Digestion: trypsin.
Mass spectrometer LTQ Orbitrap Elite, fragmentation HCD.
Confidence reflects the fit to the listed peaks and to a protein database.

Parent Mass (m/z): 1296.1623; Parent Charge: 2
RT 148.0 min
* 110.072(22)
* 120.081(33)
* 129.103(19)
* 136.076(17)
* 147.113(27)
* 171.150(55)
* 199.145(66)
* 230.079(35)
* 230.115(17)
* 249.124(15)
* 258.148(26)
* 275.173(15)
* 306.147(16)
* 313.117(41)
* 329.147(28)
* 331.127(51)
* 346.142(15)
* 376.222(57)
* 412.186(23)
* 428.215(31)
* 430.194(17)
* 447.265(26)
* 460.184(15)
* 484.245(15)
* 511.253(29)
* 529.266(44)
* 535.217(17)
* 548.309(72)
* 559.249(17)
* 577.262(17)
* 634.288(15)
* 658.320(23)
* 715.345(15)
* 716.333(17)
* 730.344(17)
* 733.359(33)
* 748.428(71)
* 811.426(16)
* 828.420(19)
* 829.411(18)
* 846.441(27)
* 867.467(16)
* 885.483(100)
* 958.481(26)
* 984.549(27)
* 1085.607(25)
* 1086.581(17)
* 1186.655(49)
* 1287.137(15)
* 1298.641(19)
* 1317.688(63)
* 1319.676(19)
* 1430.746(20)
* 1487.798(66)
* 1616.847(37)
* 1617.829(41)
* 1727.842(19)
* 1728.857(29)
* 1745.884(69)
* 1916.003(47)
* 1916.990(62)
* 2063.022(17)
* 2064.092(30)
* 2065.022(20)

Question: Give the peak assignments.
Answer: y8 = 885.483 | y5 = 548.309 | y7 = 748.428 | y16 = 1745.884 | b2 = 199.145 | y14 = 1487.798 | y12 = 1317.688 | y3 = 376.222 | a2 = 171.150 | internal NDT = 331.127 | y11 = 1186.655 | y18 = 1916.003 | b5 = 529.266 | internal NDT-18 = 313.117 | y15 = 1616.847 | internal ND = 230.079 | b7 = 733.359 | Imm-F = 120.081 | b4 = 428.215 | b5-18 = 511.253 | y16-17 = 1728.857 | internal VND = 329.147 | y1 = 147.113 | b8 = 846.441 | y9 = 984.549 | y4 = 447.265 | y2-17 = 258.148 | y18^2 = 958.481 | y10 = 1085.607 | b6-18 = 658.320 | Imm-H = 110.072 | y1-18 = 129.103 | b8-18 = 828.420 | y16-18 = 1727.842 | b8-17 = 829.411 | internal TQ = 230.115 | y19 = 2063.022 | b7-17 = 716.333 | internal VNDT = 430.194 | internal TFG = 306.147 | y8-18 = 867.467 | y2 = 275.173 | internal TF = 249.124 | b7-18 = 715.345 | p-18^2 = 1287.137

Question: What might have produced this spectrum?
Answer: VVNDTFGIEEGLMTTVHSITATQK (confidence 99%)